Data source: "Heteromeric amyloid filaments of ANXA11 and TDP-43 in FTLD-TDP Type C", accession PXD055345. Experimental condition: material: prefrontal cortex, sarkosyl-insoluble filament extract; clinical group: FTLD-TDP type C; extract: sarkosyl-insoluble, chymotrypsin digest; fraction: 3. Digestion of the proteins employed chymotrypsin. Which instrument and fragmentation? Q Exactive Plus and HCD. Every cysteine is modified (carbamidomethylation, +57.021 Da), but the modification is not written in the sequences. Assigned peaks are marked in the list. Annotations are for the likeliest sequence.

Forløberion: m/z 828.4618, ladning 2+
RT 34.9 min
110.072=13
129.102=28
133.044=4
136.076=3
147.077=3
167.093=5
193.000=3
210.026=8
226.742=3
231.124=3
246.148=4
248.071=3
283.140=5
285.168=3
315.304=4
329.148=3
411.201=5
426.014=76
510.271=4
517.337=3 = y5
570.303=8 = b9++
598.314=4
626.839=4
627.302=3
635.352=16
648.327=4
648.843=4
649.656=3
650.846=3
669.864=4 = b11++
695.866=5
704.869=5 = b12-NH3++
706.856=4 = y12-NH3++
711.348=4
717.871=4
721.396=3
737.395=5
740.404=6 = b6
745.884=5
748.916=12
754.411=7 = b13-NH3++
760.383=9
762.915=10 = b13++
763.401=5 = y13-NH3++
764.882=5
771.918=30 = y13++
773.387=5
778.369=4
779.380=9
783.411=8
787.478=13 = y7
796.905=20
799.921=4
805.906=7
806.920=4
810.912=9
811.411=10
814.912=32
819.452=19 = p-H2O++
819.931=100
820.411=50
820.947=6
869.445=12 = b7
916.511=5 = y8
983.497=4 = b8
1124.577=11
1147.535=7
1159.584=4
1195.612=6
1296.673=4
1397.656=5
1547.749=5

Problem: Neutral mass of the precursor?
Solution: Neutral mass = 2 × (m/z − 1.00728) = 1654.909 Da.

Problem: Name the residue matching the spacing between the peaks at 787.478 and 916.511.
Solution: The gap comes to 129.033. The residue that fits is glutamate (E), residue mass 129.043.

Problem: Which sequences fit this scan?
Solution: LINRNEENRAKSVL
Confidence: firm, 99%